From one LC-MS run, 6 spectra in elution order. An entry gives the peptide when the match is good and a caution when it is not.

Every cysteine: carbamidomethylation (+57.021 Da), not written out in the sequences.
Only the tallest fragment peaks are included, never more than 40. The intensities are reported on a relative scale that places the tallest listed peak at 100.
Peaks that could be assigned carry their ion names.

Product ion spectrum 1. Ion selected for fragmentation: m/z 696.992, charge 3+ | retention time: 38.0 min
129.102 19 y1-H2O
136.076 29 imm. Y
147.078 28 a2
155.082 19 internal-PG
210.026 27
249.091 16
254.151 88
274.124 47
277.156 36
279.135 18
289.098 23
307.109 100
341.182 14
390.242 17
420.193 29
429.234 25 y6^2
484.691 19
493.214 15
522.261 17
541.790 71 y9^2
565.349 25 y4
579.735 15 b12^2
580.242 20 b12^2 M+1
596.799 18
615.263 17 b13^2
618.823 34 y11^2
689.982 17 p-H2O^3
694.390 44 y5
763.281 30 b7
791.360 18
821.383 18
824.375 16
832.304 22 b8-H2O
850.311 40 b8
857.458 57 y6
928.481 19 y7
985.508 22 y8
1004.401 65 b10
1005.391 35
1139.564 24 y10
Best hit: SSDDRSDSPGPGAYEVYRK picked at isotope +3
Probability correct: 99%
Chemical formula: C87H132N26O34 | Intensity explained: 53% | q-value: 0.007 | Protein's organism: Marchantia polymorpha | Neutral mass: 2087.954 Da (M+3 peak) | Order not fixed by the main ion series: S1-D7, V16-K19

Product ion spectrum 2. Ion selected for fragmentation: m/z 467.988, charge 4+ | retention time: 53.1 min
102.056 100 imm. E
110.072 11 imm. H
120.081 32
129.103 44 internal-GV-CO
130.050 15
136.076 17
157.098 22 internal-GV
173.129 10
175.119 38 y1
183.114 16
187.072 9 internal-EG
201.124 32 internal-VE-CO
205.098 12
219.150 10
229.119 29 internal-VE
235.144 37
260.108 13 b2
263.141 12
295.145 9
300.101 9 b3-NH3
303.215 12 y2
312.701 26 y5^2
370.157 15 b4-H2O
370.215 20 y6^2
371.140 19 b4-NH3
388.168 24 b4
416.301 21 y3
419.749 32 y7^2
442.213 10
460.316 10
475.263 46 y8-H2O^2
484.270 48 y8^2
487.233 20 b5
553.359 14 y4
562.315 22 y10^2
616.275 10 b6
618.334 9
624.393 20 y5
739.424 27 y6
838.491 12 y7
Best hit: QMGAVEEGVEVDAHIKR picked at isotope +1
Probability correct: 99%
Chemical formula: C78H130N24O27S | Intensity explained: 78% | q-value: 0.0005 | Protein's organism: Marchantia polymorpha | Neutral mass: 1867.923 Da (M+1 peak) | Order not fixed by the main ion series: Q1-M2, G3-A4, G8-V9

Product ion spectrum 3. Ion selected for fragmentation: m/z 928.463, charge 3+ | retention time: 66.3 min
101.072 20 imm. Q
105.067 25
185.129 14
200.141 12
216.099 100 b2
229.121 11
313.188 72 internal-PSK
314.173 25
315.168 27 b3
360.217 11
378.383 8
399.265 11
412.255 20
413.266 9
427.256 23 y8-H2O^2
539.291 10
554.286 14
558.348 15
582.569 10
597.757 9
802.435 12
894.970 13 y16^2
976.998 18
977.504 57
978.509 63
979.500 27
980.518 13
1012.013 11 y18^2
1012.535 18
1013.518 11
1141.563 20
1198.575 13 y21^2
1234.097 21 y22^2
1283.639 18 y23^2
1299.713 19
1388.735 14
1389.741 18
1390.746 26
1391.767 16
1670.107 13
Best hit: SQVADEEAYSVDYARPEAVLPSKEK picked at isotope +2
Probability correct: 60%
Not ruled out: other (prob. 40%)
Neutral mass: 2782.367 Da (M+2 peak)

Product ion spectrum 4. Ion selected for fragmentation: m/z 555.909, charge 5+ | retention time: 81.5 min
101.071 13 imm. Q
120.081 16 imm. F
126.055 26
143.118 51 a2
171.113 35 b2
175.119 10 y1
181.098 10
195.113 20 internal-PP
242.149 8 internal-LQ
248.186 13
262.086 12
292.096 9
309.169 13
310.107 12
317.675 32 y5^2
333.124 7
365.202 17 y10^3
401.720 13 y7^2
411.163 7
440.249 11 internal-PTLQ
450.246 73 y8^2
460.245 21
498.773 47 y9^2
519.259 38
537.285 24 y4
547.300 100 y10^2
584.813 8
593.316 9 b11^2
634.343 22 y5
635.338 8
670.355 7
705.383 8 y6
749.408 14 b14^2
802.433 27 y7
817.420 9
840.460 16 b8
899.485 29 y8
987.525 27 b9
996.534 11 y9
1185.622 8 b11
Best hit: AVVLRGEDFPTLQAALPPPPAPPQHR picked at isotope +1
Probability correct: 99%
Chemical formula: C127H200N36O34 | Intensity explained: 76% | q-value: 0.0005 | Neutral mass: 2774.509 Da (M+1 peak) | Order not fixed by the main ion series: A1-V2, V3-D8, P10-T11, L12-A14, A15-L16, P23-H25

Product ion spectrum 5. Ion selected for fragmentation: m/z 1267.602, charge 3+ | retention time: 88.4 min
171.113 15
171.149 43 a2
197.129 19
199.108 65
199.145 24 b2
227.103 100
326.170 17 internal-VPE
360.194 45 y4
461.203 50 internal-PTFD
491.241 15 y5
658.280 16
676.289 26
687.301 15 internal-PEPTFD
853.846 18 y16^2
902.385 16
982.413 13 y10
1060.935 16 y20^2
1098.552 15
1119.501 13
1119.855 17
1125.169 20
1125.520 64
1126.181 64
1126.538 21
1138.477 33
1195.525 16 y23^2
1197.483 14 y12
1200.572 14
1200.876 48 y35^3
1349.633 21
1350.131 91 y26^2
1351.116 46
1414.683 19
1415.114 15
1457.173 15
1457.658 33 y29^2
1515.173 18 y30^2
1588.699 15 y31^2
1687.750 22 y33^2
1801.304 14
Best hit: VVPEPTFDSGAPVLIGVADLDN(deam)QEHSQGSSMEMGGAR picked at isotope +2
Probability correct: 70%
Not ruled out: VVPEPTFDSGAPVLIGVADLDNQ(deam)EHSQGSSMEMGGAR picked at isotope +2 (prob. 20%); other (prob. 10%)
Protein's organism: Marchantia polymorpha | Neutral mass: 3799.784 Da (M+2 peak)

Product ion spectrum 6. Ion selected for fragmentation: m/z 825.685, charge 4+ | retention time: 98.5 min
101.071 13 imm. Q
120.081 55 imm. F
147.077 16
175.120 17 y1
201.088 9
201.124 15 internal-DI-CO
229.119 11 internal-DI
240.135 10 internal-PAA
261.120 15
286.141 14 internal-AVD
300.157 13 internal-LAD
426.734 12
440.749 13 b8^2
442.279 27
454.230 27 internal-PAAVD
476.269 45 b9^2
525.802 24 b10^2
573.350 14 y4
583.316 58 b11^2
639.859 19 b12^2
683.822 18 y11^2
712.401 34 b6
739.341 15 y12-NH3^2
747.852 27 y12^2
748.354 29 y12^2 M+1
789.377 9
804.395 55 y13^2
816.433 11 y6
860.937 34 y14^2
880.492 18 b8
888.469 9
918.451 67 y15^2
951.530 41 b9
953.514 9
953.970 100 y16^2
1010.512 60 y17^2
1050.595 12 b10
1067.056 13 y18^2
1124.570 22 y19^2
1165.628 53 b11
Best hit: VLERDVPAAVDILADILQNSSFDQDRIER picked at isotope +2
Probability correct: 99%
Chemical formula: C142H233N41O49 | Intensity explained: 90% | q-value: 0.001 | Protein's organism: Marchantia polymorpha | Neutral mass: 3298.711 Da (M+2 peak) | Order not fixed by the main ion series: V1-V6, P7-A8, N19-D23, Q24-D25, R26-E28

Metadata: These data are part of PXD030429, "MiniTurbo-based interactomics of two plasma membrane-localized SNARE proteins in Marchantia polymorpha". The origin of the sample is Marchantia polymorpha. The study sets up miniTurbo-based proximity biotin labelling in the liverwort Marchantia polymorpha, using the plasma membrane SNARE proteins MpSYP12A and MpSYP13B as baits. Streptavidin pulldowns are compared with a Myc co-immunoprecipitation approach to identify candidate interactors of each SNARE. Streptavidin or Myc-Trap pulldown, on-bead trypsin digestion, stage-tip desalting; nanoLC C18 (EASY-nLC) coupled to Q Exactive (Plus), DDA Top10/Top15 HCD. Protein cleavage by trypsin. The fragmentation method was HCD, and the measurements were made on Q Exactive.